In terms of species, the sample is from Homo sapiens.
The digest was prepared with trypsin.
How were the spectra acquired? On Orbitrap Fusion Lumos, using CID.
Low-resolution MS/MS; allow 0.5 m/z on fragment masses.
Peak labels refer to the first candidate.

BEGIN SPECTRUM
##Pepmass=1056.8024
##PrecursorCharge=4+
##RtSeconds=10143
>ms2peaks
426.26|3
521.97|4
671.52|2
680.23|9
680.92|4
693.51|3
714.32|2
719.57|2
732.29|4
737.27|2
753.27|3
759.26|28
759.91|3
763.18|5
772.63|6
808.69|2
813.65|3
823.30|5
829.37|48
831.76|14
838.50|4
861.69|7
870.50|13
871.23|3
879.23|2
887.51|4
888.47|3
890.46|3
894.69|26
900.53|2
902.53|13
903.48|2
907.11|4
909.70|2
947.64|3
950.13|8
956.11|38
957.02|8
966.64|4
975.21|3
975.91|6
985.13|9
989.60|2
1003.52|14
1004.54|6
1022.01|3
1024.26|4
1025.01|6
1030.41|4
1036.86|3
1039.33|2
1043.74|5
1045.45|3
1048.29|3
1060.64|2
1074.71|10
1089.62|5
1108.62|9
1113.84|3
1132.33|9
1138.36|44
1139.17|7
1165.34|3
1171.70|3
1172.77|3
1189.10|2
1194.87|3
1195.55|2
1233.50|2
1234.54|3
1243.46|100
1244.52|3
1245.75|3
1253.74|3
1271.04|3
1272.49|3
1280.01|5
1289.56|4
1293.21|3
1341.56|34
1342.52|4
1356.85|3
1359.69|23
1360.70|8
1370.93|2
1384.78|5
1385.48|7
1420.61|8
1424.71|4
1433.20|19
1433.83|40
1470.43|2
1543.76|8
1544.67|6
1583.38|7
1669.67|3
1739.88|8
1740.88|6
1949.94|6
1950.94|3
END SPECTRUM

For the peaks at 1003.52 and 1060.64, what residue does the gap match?
That is a gap of 57.12, so it matches glycine (G) (residue mass 57.02).

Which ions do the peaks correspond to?
y4 at 426.26, b13 2+ at 680.23, y21 3+ at 759.26, y23 3+ at 829.37, y8-NH3 or b17 2+ at 870.50, y8 at 887.51, y8 M+1 at 888.47, y25 3+ at 894.69, b8 at 902.53, b8 M+1 at 903.48, y27 3+ at 956.11, y28 3+ at 985.13, b9 at 1003.52, b9 M+1 at 1004.54, y10 at 1045.45, b10 at 1060.64, y31 3+ at 1074.71, y20 2+ at 1089.62, y32 3+ at 1108.62, y33 3+ at 1132.33, y21 2+ at 1138.36, y23 2+ at 1243.46, y25 2+ at 1341.56, b13 at 1359.69, b13 M+1 at 1360.70, y26 2+ at 1384.78, y27 2+ at 1433.20, b15 at 1543.76, b15 M+1 at 1544.67, b17 at 1739.88, b17 M+1 at 1740.88, b19 at 1949.94, b19 M+1 at 1950.94

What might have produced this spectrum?
(tmt)-EGGTASVATGPDSPSPVPLPPGK(tmt)PALPGADGTPFGC(cam)PPGR
ID confidence: 0.99

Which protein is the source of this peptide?
Sterile alpha motif domain-containing protein 1 (SAMD1, Q6SPF0), residues 413 to 452.

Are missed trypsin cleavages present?
There are none.

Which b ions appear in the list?
b8, b9, b10, b13, b15, b17 and b19.

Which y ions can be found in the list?
y4, y8, y10, y20, y21, y23, y25, y26, y27, y28, y31, y32 and y33.